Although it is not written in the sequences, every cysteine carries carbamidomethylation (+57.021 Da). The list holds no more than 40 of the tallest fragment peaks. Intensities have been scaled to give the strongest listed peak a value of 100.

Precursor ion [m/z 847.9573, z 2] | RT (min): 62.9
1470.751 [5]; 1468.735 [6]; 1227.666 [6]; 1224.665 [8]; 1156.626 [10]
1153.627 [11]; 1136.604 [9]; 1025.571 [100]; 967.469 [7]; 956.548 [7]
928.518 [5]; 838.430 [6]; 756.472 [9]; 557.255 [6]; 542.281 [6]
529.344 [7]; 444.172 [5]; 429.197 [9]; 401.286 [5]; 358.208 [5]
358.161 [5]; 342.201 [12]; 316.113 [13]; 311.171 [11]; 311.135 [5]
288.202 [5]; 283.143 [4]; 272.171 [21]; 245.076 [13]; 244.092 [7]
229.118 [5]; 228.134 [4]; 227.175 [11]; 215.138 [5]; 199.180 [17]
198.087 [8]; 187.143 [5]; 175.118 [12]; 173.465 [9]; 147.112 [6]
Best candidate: LLDEAQPGDNIGALLR (prob. 0.99)
Modified residues: none
Theoretical neutral mass: 1693.8999 Da
Share of listed intensity explained: 67%
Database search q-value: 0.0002
Residues the ladder does not order: G8-D9, N10-I11, G12-A13
Labelled peaks: 175.118 -> y(1); 288.202 -> y(2); 401.286 -> y(3); 529.344 -> y(5); 756.472 -> y(7); 928.518 -> y(9); 1025.571 -> y(10); 1153.627 -> y(11); 1224.665 -> y(12); 1468.735 -> y(14); 227.175 -> b(2); 342.201 -> b(3); 542.281 -> b(5); 1136.604 -> y(11)-17; 199.180 -> a(2); 228.134 -> internal-NI; 229.118 -> internal-LD; 245.076 -> internal-DE; 316.113 -> internal-DEA; 358.161 -> internal-LDE; 429.197 -> internal-LDEA; 444.172 -> internal-DEAQ

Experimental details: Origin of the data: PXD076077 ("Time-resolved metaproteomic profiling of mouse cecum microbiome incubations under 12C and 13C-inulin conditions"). Protease used: trypsin. How were the spectra acquired? On Orbitrap Fusion, using HCD.